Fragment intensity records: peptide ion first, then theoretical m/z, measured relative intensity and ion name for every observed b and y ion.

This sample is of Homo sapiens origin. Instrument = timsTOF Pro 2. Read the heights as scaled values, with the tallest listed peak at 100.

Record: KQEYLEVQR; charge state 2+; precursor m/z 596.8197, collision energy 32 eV
Mz:257.161, i:44, ion:b2
Mz:303.178, i:10, ion:y2
Mz:386.203, i:100, ion:b3
Mz:402.246, i:100, ion:y3
Mz:531.289, i:68, ion:y4
Mz:549.267, i:39, ion:b4
Mz:644.373, i:68, ion:y5
Mz:662.351, i:42, ion:b5
Mz:791.393, i:21, ion:b6
Mz:807.436, i:70, ion:y6
Mz:890.462, i:42, ion:b7
Mz:936.479, i:67, ion:y7
Mz:1064.537, i:74, ion:y8

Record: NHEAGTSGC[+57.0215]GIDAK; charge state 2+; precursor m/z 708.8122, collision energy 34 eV
Mz:218.150, i:58, ion:y2
Mz:252.109, i:100, ion:b2
Mz:333.177, i:58, ion:y3
Mz:381.152, i:57, ion:b3
Mz:452.189, i:76, ion:b4
Mz:503.282, i:74, ion:y5
Mz:509.210, i:34, ion:b5
Mz:610.258, i:55, ion:b6
Mz:663.313, i:16, ion:y6
Mz:697.290, i:14, ion:b7
Mz:720.334, i:64, ion:y7
Mz:754.311, i:29, ion:b8
Mz:908.414, i:57, ion:y9
Mz:965.436, i:79, ion:y10
Mz:1036.473, i:49, ion:y11
Mz:1165.515, i:46, ion:y12

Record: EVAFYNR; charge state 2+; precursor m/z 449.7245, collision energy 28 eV
Mz:229.118, i:41, ion:b2
Mz:289.162, i:70, ion:y2
Mz:300.155, i:10, ion:b3
Mz:452.225, i:71, ion:y3
Mz:599.294, i:100, ion:y4
Mz:670.331, i:91, ion:y5
Mz:769.399, i:23, ion:y6

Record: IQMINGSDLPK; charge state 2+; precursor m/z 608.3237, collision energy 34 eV
Mz:242.150, i:52, ion:b2
Mz:244.166, i:86, ion:y2
Mz:357.250, i:57, ion:y3
Mz:373.190, i:100, ion:b3
Mz:472.277, i:12, ion:y4
Mz:486.274, i:35, ion:b4
Mz:559.309, i:25, ion:y5
Mz:600.317, i:48, ion:b5
Mz:616.330, i:56, ion:y6
Mz:730.373, i:77, ion:y7
Mz:843.457, i:39, ion:y8
Mz:859.398, i:48, ion:b8
Mz:974.498, i:11, ion:y9
Mz:1102.556, i:23, ion:y10

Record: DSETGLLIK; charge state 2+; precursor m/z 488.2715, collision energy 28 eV
Mz:260.197, i:19, ion:y2
Mz:332.109, i:15, ion:b3
Mz:373.281, i:25, ion:y3
Mz:433.157, i:15, ion:b4
Mz:486.365, i:17, ion:y4
Mz:490.178, i:21, ion:b5
Mz:543.386, i:39, ion:y5
Mz:603.262, i:19, ion:b6
Mz:644.434, i:100, ion:y6
Mz:773.477, i:15, ion:y7
Mz:860.509, i:24, ion:y8